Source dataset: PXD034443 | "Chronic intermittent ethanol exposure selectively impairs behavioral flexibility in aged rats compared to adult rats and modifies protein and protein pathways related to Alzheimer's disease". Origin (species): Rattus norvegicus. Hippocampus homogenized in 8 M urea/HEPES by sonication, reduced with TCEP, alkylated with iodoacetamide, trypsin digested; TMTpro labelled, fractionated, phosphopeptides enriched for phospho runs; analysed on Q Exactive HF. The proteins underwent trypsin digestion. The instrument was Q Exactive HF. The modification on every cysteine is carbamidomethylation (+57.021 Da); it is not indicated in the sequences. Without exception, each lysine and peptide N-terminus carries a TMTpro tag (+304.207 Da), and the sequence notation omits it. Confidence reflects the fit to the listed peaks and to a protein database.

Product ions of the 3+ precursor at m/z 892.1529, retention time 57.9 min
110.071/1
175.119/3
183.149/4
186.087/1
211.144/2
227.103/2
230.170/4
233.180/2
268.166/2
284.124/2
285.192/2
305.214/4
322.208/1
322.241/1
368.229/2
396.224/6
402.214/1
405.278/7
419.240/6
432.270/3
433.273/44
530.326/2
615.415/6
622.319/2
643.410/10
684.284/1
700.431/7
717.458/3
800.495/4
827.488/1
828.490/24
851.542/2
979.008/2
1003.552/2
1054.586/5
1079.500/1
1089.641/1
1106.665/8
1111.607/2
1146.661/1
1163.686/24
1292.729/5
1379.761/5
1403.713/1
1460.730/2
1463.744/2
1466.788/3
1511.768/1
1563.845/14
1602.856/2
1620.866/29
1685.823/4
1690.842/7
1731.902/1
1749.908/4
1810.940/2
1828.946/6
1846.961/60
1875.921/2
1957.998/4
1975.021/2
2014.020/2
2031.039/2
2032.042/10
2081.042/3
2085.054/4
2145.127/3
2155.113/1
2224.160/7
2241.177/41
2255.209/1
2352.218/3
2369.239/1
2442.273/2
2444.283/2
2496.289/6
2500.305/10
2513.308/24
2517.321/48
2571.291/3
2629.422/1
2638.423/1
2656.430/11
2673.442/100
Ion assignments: {"175.119": "y1", "183.149": "internal PI-CO", "186.087": "internal GQ", "211.144": "internal PI", "227.103": "internal PE", "268.166": "internal PIG", "284.124": "internal PEG", "305.214": "intact tag", "396.224": "internal PIGQ", "402.214": "y3-NH3", "405.278": "a1", "419.240": "y3", "433.273": "b1", "530.326": "b2", "615.415": "a3", "622.319": "internal PIGQPE", "643.410": "b3", "700.431": "b4", "800.495": "a5", "828.490": "b5", "851.542": "y4", "979.008": "y16-H2O++", "1054.586": "b7", "1089.641": "y7-NH3", "1106.665": "y7", "1111.607": "b8", "1146.661": "y8-NH3", "1163.686": "y8", "1292.729": "y9", "1379.761": "y10", "1466.788": "y11", "1511.768": "b12", "1563.845": "y12", "1602.856": "y13-H2O", "1620.866": "y13", "1731.902": "y14-H2O", "1749.908": "y14", "1828.946": "y15-H2O", "1846.961": "y15", "1957.998": "y16-NH3", "1975.021": "y16", "2014.020": "y17-H2O", "2032.042": "y17", "2145.127": "y18", "2224.160": "y19-H2O"}
Best match: QPIGQPEGPSSEGPGTKPFR
Certainty: secure, 99%
Modifications: only the fixed ones; Calculated mass: 2673.4372 Da; Precursor error: -0.1 ppm; Matched intensity: 52%; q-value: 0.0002; Protein's organism: Rattus norvegicus; Measured neutral mass: 2673.437 Da